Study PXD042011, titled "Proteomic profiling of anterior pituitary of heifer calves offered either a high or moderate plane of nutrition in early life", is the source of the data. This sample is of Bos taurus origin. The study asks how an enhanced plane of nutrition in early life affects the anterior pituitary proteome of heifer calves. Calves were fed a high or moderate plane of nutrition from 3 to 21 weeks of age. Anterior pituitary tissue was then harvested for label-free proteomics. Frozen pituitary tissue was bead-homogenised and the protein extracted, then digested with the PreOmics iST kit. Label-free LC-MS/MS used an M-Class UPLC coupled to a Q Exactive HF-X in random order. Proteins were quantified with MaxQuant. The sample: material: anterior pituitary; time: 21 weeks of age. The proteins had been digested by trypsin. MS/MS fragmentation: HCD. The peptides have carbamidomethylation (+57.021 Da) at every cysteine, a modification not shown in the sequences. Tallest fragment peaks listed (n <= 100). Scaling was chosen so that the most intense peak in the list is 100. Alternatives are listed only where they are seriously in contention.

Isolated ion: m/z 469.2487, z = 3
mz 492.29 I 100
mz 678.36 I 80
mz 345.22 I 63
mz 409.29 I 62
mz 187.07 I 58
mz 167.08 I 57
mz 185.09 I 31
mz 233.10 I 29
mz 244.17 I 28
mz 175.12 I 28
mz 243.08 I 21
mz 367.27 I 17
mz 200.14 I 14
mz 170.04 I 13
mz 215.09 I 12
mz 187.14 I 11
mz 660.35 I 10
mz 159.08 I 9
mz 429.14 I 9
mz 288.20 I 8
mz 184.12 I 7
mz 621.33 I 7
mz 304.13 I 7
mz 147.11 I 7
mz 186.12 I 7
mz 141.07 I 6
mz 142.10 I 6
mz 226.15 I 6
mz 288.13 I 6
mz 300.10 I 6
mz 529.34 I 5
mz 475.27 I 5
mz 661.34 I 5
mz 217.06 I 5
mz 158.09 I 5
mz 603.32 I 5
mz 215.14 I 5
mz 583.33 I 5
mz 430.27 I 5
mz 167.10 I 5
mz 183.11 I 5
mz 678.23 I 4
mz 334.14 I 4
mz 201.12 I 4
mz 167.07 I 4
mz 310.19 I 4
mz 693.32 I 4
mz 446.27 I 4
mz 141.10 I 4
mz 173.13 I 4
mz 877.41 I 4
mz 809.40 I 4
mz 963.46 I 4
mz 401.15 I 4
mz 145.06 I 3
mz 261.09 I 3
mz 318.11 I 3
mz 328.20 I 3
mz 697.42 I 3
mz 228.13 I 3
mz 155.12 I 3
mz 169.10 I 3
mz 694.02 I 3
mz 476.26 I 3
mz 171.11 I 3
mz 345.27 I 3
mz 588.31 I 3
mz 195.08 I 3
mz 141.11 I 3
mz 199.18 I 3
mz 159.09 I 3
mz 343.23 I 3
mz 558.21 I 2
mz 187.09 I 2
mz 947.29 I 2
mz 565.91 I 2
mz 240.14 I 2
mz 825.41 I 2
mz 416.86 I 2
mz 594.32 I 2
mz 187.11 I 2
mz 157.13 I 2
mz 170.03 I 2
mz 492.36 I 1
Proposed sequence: GSLGKGDFDVSVPK - 90%
PTMs: none
Elemental formula: C62H100N16O21
Precursor error: -0.4 ppm
Intensity explained: 7%
Bond coverage: 6 of 13
Protein match: AHNAK nucleoprotein (AHNAK, A0A3Q1NE82)
Residues: 4602-4615
Peaks accounted for: 147.11: y1, 244.17: y2, 343.23: y3, 430.27: y4, 529.34: y5, 145.06: b2, 877.41: b9, 226.15: y2-H2O, 240.14: b3-H2O